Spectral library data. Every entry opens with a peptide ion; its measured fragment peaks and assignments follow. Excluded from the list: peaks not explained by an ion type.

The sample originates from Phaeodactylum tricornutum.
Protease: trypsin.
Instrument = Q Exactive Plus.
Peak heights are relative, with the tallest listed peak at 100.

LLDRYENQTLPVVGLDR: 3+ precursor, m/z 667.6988
169.133 18 "internal-PV-CO"
175.119 29 "y1"
197.128 15 "internal-PV"
199.180 13 "a2"
227.175 7 "b2"
378.223 10 "y7^2"
460.251 11 "y4"
558.276 6 "b9-H2O^2"
559.319 23 "y5"
658.387 9 "y6"
755.438 100 "y7"
790.413 9 "b6"
868.523 7 "y8"
904.451 13 "b7"
1032.509 7 "b8"
1105.560 6 "a9"
1115.547 12 "b9-H2O"
1133.559 10 "b9"
1218.648 9 "a10"
1246.641 5 "b10"
Certainty: confident

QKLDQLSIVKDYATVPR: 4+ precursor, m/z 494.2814
136.075 28 "Y immonium"
173.128 72 "internal-LS-CO"
175.118 61 "y1"
201.122 68 "internal-LS"
228.170 17 "internal-VK"
229.117 22 "internal-LD"
240.133 20 "b2-NH3"
255.144 41 "y2-NH3"
272.171 100 "y2"
353.218 15 "b3-NH3"
371.238 26 "y3"
468.244 21 "b4-NH3"
472.286 72 "y4"
475.257 42 "y8^2"
485.270 16 "b4"
524.792 21 "y9^2"
543.321 43 "y5"
624.849 32 "y11^2"
706.386 62 "y6"
821.412 95 "y7"
949.505 45 "y8"
1048.574 23 "y9"
Certainty: confident

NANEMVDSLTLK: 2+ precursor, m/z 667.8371
102.055 30 "E immonium"
129.102 69 "y1-H2O"
130.086 20 "y1-NH3"
147.113 42 "y1"
158.092 100 "a2"
169.060 17 "b2-NH3"
186.087 78 "b2"
187.144 19 "internal-LT-CO"
201.122 15 "internal-SL"
215.138 19 "internal-LT"
226.082 14 "internal-NE-H2O"
244.092 32 "internal-NE"
260.196 19 "y2"
283.103 18 "b3-NH3"
361.243 31 "y3"
375.132 16 "internal-NEM"
429.173 20 "b4"
561.357 27 "y5"
676.386 47 "y6"
775.454 55 "y7"
906.493 40 "y8"
1035.535 22 "y9"
1149.578 24 "y10"
Certainty: confident